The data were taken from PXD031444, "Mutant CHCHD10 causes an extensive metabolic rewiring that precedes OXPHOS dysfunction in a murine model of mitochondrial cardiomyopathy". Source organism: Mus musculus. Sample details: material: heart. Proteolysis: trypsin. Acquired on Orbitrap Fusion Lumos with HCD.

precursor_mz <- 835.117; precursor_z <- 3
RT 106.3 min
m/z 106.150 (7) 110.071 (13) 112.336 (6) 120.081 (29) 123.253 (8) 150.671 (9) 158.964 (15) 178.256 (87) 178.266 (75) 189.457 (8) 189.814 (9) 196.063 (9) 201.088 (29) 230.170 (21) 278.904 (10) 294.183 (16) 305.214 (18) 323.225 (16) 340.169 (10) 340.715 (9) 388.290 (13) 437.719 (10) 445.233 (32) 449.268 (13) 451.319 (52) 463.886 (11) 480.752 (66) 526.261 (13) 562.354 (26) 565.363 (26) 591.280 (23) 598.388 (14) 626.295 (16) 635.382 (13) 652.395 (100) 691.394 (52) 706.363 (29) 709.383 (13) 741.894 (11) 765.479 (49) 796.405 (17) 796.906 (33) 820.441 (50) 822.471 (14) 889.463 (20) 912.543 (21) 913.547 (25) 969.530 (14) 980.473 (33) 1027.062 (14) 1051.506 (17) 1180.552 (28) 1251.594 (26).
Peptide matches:
- (tmtpro)-SGLEEC(cam)AEALNLFLSNK(tmtpro) (99%)
Share of listed intensity explained: 44%
Source protein: Tetratricopeptide repeat protein 39B (Ttc39b, Q8BYY4)
Residues: 69-85
Species: Mus musculus
Precursor neutral mass: 2502.329 Da
Order not shown by the fragments: S1-G2, L10-L12
Ion assignments:
  451.319 y1
  565.363 y2
  652.395 y3
  765.479 y4
  912.543 y5
  449.268 b2
  562.354 b3
  691.394 b4
  820.441 b5
  980.473 b6
  1051.506 b7
  1180.552 b8
  1251.594 b9
  201.088 AE internal
  120.081 F immonium
  305.214 intact tag